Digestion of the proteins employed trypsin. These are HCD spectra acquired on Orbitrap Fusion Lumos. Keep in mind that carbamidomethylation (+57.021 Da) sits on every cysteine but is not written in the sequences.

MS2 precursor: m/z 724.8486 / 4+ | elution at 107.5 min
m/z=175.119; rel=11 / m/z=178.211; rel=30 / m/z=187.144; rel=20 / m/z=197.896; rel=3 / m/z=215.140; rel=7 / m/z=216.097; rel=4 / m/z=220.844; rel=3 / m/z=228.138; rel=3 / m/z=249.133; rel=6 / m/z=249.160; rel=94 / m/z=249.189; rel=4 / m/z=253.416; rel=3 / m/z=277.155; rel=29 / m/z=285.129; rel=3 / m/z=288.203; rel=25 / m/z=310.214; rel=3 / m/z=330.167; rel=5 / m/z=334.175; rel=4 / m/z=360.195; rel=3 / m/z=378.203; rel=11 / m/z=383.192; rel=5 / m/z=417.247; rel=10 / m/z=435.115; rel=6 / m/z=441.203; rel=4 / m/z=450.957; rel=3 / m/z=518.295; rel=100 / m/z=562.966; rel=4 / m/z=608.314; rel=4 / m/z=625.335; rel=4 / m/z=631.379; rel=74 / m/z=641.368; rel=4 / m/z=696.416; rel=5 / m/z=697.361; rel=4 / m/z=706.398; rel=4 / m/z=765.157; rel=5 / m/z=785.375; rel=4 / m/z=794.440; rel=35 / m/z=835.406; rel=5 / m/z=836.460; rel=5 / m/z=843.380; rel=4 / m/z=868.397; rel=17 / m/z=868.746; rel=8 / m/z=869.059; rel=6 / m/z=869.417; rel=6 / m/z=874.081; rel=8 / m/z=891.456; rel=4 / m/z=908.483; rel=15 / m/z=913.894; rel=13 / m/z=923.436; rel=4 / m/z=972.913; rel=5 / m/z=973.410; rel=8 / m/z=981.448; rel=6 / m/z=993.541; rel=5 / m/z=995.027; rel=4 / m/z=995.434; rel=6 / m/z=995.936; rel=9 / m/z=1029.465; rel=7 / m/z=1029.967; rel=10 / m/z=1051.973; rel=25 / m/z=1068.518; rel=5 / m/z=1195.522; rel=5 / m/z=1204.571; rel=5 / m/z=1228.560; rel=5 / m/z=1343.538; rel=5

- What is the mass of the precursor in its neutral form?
  A neutral mass of 2895.365 Da follows from (m/z − 1.00728) × 4.

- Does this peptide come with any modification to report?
  No.

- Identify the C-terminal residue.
  Arginine, i.e. R.

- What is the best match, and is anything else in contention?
  YITLDEACKKAFLDCCNYITELR, 99%

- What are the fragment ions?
  175.119 [y1]; 187.144 [internal-IT-CO]; 215.140 [internal-IT]; 249.160 [a2]; 277.155 [b2]; 288.203 [y2]; 330.167 [internal-TLD]; 360.195 [b3-H2O]; 378.203 [b3]; 417.247 [y3]; 435.115 [internal-CCN]; 518.295 [y4]; 631.379 [y5]; 794.440 [y6]; 874.081 [y21³⁺]; 891.456 [y7-NH3]; 908.483 [y7]; 1051.973 [b17²⁺]; 1068.518 [y8]